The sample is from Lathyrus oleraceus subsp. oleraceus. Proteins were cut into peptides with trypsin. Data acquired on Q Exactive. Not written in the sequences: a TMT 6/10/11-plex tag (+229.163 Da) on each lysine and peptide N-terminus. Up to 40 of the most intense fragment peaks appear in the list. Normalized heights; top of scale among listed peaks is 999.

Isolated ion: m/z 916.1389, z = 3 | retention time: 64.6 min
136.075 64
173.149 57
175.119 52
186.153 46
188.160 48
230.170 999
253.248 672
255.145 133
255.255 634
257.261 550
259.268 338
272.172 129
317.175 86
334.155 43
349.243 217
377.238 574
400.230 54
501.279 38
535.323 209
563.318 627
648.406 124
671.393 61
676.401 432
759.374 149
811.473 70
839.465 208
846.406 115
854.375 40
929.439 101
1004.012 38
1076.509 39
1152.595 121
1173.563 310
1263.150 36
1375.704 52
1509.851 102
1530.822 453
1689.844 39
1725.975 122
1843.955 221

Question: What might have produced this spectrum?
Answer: FWIYPTDKPFM(+15.99)SGSNTQPR
Match confidence: high, 99%
Other contenders: none in contention

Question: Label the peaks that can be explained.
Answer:
- intact tag, 230.170
- b2, 563.318
- b1, 377.238
- y12-64, 1530.822
- b3, 676.401
- y11-64, 1173.563
- y15-64, 1843.955
- a1, 349.243
- a2, 535.323
- b4, 839.465
- y7, 759.374
- y2-17, 255.145
- y2, 272.172
- a3, 648.406
- b7, 1152.595
- y8, 846.406
- b8, 1509.851
- y9-64, 929.439
- a4, 811.473
- imm(Y), 136.075
- internal-PTDK, 671.393
- y3, 400.230
- y1, 175.119
- y10-64, 1076.509
- y4, 501.279